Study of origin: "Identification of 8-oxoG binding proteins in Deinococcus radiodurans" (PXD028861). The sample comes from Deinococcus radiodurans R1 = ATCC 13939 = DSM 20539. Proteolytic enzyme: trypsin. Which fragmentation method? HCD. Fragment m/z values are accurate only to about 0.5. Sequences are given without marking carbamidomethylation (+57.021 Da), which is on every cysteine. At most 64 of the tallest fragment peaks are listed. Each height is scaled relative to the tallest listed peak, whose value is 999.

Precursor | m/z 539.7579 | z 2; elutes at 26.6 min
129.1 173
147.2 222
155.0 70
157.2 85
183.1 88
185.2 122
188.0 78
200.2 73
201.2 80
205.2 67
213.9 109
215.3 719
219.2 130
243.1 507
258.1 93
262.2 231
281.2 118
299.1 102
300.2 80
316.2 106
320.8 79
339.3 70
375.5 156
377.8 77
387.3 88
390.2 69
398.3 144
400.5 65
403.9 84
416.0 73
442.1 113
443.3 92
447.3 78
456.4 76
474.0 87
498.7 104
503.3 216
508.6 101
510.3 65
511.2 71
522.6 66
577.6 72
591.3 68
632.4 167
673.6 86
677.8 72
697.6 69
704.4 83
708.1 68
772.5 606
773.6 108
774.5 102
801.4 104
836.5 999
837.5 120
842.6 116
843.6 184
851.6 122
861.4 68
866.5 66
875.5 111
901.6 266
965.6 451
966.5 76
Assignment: IEGM(ox)EQLDK
Probability: 99%
Modified residues: oxidation on M4 | Monoisotopic mass: 1077.5012 Da | Intensity explained: 45% | Bonds covered: 8 of 8 | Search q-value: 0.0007 | From protein: UvrABC system protein A (uvrA, Q46577) | Neutral mass: 1077.501 Da
Fragment ions:
147.2 y(1)
262.2 y(2)
375.5 y(3)
503.3 y(4)
632.4 y(5)
390.2 y(6)++
836.5 y(7)
965.6 y(8)
243.1 b(2)
447.3 b(4)
704.4 b(6)
129.1 y(1)-H2O
215.3 a(2)
837.5 y(7) 13C
966.5 y(8) 13C